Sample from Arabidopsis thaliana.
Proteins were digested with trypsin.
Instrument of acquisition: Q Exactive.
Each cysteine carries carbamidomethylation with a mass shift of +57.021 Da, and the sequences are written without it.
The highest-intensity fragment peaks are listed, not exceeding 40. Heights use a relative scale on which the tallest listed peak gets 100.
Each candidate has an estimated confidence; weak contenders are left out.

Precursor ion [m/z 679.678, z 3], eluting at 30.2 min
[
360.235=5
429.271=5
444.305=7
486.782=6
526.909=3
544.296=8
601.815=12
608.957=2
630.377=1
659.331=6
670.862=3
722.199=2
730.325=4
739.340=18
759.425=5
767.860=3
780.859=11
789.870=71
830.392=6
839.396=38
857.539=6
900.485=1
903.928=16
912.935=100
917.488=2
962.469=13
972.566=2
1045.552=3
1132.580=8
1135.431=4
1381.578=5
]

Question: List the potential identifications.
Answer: IVFVTCDDDDKVADIRR
Confidence: secure, 99%

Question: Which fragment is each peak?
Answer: {"444.305": "y3+", "630.377": "y5+", "857.539": "y7+", "429.271": "y7++", "972.566": "y8+", "486.782": "y8++", "544.296": "y9++", "601.815": "y10++", "659.331": "y11++", "739.340": "y12++", "789.870": "y13++", "839.396": "y14++", "912.935": "y15++", "608.957": "y15+++", "962.469": "y16++", "360.235": "b3+", "730.325": "y12-H2O++", "780.859": "y13-H2O++", "830.392": "y14-H2O++", "903.928": "y15-H2O++"}